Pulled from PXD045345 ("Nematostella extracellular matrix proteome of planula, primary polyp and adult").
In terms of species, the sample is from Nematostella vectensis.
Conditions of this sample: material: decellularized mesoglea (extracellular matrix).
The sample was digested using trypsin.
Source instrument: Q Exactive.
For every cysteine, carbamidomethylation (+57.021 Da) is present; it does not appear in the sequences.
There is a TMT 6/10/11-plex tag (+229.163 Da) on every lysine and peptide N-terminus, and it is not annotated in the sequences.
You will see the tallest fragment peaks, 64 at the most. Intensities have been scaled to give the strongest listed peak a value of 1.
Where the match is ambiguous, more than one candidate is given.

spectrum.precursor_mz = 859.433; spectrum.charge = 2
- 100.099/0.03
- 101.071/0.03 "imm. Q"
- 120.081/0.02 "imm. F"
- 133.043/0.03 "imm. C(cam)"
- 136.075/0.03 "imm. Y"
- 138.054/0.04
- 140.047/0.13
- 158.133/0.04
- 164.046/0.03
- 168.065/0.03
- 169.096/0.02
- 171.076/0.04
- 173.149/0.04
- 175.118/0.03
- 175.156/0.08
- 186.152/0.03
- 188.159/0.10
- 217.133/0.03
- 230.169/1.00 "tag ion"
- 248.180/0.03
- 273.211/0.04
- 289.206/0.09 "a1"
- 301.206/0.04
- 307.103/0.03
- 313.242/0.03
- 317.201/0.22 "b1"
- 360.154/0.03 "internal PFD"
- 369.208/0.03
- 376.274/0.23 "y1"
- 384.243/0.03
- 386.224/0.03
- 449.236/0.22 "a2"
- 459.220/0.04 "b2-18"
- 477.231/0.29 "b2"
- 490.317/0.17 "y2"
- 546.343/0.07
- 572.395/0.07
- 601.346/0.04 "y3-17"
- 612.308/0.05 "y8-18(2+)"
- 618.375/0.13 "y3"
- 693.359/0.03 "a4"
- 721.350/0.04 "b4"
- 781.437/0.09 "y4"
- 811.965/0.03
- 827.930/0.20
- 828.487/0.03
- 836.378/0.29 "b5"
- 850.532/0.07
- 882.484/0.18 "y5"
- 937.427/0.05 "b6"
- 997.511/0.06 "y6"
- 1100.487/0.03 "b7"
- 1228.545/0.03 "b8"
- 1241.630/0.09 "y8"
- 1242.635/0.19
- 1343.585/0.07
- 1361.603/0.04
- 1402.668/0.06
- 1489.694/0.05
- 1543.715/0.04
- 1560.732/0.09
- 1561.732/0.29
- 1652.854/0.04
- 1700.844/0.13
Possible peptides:
* SCPFDTYQNK: confident
Calculated mass: 1716.8547 Da
Bonds covered: 8 of 9
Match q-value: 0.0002
Source protein: Tyrosine-protein kinase ephrin type A/B receptor-like domain-containing protein (NEMVEDRAFT_v1g120928, A7SJX0)
Location: 61-70
Observed mass: 1716.851 Da
Residues the ladder does not order: P3-F4